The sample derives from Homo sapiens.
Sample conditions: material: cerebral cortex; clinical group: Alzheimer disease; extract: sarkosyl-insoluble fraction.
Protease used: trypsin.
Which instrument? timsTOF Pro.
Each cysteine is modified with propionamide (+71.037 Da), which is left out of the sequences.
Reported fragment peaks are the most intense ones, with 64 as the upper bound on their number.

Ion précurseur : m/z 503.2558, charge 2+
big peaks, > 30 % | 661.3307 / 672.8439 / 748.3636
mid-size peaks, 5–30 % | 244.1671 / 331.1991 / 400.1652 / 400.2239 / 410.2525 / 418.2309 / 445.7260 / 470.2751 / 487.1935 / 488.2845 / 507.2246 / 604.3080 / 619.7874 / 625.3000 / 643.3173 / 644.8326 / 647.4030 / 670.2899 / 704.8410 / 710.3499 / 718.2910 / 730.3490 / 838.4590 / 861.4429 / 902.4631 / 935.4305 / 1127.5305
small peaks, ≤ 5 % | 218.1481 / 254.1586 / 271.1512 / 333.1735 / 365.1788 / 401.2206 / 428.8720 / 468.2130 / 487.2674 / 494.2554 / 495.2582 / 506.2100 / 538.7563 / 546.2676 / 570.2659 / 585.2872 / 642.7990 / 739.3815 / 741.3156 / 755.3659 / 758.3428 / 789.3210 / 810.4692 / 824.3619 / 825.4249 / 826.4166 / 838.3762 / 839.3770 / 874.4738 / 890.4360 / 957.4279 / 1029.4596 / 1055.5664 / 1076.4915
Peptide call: GSLSGWSSPK
Chance of being right: 99%
Error: +4.3 ppm; Explained intensity: 44%; Bond coverage: 7 of 9; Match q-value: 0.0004; Neutral mass: 1004.497 Da; Residues whose order the peaks leave open: G1-S2, P9-K10
Assigned peaks:
y2	244.1671
y3	331.1991
y4-H2O	400.2239
y4	418.2309
p-H2O^2	494.2554
b6-H2O	570.2659
y5	604.3080
y6-H2O	643.3173
y6	661.3307
y7-H2O	730.3490
y7	748.3636
y8	861.4429